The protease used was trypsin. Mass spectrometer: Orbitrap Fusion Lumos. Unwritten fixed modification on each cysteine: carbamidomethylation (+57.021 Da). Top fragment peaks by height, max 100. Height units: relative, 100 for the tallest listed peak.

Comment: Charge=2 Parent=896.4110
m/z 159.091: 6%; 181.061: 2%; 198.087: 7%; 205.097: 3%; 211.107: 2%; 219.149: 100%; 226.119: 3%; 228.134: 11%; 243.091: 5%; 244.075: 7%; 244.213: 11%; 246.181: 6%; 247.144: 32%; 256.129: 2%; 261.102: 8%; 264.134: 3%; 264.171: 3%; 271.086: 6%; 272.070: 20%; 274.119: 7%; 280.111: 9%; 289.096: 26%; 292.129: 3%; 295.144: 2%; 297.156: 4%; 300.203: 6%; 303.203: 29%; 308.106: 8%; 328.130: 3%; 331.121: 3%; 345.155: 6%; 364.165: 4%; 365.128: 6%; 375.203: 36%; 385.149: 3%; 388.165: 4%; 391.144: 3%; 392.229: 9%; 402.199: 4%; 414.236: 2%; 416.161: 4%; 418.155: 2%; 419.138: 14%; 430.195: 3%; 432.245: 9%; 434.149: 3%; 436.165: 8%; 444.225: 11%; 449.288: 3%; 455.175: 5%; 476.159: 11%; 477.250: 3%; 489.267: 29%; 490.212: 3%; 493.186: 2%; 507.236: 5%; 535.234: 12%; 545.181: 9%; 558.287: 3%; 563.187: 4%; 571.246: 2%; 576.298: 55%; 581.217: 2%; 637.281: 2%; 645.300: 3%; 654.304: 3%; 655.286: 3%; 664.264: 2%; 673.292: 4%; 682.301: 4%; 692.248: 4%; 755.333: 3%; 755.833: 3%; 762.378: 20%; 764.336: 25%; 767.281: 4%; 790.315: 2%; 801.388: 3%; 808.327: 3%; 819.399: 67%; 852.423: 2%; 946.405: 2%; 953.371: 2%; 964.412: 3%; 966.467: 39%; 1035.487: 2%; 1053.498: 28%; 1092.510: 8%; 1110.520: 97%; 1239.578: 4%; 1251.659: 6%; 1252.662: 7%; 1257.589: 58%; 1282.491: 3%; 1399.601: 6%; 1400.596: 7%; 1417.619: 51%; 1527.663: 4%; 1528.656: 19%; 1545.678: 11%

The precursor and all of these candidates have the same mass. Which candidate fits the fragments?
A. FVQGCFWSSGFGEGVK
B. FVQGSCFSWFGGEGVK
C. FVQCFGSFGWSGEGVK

The answer is C, FVQCFGSFGWSGEGVK. The counts of b and y ions that match are 9 for A, 10 for B and 17 for C.

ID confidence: confident, 99%
Peak assignments:
159.09	imm W
205.10	internal FG
219.15	a2
228.13	internal VQ
246.18	y2
247.14	b2
261.10	internal QC-CO
274.12	internal WS
280.11	internal CF-CO
289.10	internal QC
292.13	internal FGS
303.20	y3
308.11	internal CF
365.13	internal CFG
375.20	b3
388.17	internal VQC
414.24	y4-H2O
432.25	y4
436.17	internal QCF
489.27	y5
493.19	internal QCFG
507.24	a4
535.23	b4
558.29	y6-H2O
576.30	y6
654.30	a5
682.30	b5
762.38	y7
764.34	y14-H2O^2
801.39	y8-H2O
819.40	y8
966.47	y9
1035.49	y10-H2O
1053.50	y10
1092.51	y11-H2O
1110.52	y11
1239.58	y12-H2O
1257.59	y12
1399.60	y13-H2O
1400.60	y13-NH3
1417.62	y13
1527.66	y14-H2O
1545.68	y14